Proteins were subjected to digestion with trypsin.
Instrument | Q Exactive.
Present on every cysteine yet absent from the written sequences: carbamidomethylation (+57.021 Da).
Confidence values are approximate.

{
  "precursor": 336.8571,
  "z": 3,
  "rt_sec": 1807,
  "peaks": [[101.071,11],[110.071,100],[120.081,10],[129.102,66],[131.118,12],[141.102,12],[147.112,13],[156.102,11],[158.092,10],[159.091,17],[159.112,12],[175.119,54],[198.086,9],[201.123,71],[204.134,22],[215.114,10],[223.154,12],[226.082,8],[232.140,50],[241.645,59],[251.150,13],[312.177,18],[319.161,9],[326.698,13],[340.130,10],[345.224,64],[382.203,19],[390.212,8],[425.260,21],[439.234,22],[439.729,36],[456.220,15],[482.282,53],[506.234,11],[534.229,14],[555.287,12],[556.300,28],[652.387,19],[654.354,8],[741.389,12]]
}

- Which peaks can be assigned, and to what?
  175.12 is y1 +R | 232.14 is y2 +G | 345.22 is y3 +I | 482.28 is y4 +H | 241.65 is y4++ | 652.39 is y6 +GL | 326.70 is y6++ | 158.09 is y1-NH3 | 215.11 is y2-NH3 | 439.23 is y8-H2O++ | 439.73 is y8-NH3++ | 223.15 is internal LH-CO | 251.15 is internal LH | 101.07 is Imm-Q | 110.07 is Imm-H

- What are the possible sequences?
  {"IQDGLHIGR": "99%"}

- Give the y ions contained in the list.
  y1, y2, y3, y4 and y6.